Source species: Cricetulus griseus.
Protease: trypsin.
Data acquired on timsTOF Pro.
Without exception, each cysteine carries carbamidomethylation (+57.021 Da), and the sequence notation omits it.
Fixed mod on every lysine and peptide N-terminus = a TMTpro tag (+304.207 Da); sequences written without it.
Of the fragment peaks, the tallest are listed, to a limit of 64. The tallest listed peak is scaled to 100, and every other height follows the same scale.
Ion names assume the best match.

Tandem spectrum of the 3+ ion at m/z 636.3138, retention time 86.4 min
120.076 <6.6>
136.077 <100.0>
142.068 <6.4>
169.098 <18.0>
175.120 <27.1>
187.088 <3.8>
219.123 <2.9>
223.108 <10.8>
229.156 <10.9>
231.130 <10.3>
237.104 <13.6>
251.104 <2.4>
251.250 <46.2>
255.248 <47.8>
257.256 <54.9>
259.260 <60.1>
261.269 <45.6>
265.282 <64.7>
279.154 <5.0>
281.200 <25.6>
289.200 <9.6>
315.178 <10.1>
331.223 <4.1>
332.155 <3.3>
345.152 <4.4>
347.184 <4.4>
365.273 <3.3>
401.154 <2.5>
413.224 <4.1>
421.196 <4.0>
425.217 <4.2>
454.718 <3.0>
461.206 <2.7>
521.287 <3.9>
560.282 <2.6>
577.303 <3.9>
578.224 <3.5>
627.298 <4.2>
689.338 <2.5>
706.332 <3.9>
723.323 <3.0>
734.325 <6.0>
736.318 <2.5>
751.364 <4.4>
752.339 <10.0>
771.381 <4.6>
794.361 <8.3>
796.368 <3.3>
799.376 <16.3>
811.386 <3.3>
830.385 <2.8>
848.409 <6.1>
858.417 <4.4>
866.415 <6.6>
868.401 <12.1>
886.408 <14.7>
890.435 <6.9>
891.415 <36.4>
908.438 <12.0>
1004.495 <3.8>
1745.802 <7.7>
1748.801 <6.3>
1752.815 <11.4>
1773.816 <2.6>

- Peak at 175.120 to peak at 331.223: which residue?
  Measured gap 156.103 versus residue mass 156.101: a match to arginine (R).

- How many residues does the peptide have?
  A total of 13 residues.

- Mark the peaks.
  175.120 -> y1 +R, 331.223 -> y2 +R, 811.386 -> y6, 908.438 -> y7 +P, 454.718 -> y7²⁺, 521.287 -> b2 +SE, 799.376 -> b4 +DY, 886.408 -> b5 +S, 723.323 -> y5-NH3, 794.361 -> y6-NH3, 890.435 -> y7-H2O, 891.415 -> y7-NH3, 1004.495 -> y8-NH3, 868.401 -> b5-H2O, 771.381 -> a4, 858.417 -> a5, 578.224 -> internal-PAYMD, 734.325 -> internal-PAYMDR, 136.077 -> imm Y

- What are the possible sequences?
  SEDYSLPAYMDRR
Assignment confidence: 99%

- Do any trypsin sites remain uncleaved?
  1, after R12.